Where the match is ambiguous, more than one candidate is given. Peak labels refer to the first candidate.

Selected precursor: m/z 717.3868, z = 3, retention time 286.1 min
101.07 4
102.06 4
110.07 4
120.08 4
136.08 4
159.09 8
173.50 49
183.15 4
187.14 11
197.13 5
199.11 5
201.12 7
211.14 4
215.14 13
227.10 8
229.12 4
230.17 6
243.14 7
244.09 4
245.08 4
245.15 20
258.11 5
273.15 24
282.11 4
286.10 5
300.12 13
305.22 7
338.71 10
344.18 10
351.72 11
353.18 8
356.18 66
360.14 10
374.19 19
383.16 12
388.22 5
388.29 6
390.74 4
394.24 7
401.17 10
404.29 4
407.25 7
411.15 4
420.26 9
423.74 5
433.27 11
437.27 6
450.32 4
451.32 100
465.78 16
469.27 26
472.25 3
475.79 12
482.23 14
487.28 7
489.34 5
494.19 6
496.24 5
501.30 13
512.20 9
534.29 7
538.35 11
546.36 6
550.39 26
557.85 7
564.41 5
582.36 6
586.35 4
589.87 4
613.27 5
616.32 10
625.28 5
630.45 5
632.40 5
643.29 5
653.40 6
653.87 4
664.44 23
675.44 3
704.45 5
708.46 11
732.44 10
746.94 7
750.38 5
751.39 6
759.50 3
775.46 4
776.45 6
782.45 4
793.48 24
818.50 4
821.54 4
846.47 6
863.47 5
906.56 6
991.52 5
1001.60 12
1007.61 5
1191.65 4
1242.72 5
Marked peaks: y_3 = 360.14 | b_2 = 489.34 | b_3 = 546.36 | b_4 = 732.44 | b_10 = 1242.72 | b_12^2 = 746.94 | b_13^2 = 782.45 | b_14^2 = 846.47 | y_2-18 = 245.08 | a_4 = 704.45 | immonium Q = 101.07 | immonium E = 102.06 | immonium H = 110.07 | immonium W = 159.09 | intact tag = 305.22
Potential peptides:
  (tmtpro)-ALGWPSLAAAIHAQVPED | 65%

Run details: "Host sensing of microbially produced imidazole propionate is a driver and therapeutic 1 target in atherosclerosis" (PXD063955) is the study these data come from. Sampled organism(s): Mus musculus. The proteins had been digested by trypsin. Instrument: Orbitrap Fusion (fragmentation by HCD).